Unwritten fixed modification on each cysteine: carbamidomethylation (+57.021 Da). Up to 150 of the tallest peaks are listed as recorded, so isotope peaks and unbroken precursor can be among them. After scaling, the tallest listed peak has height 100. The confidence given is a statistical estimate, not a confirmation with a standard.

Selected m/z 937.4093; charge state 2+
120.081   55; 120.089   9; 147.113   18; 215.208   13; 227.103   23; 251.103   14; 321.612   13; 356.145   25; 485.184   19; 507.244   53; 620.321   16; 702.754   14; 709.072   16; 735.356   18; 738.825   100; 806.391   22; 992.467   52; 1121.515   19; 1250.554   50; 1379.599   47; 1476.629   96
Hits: {"YSFPEEEWADISSDAK": "99%"}
Bond coverage: 11 of 15 | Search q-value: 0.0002
Labelled peaks: imm(F) = 120.08 | y1 = 147.11 | int PE = 227.10 | b2 = 251.10 | int PEE = 356.15 | y5 = 507.24 | y6 = 620.32 | y7 = 735.36 | y13^2 = 738.83 | y8 = 806.39 | y9 = 992.47 | y10 = 1121.52 | y11 = 1250.55 | y12 = 1379.60 | y13 = 1476.63

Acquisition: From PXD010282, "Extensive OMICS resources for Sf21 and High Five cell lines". The study covers Spodoptera frugiperda and Trichoplusia ni. Experimental condition: strain: High Five; material: cells; extract: tryptic peptides, high pH reversed-phase prefractionated; method: MaxQuant Andromeda peak list, HCD FTMS. Digested with trypsin. Charge deconvolution was applied to those fragments whose charge was readable.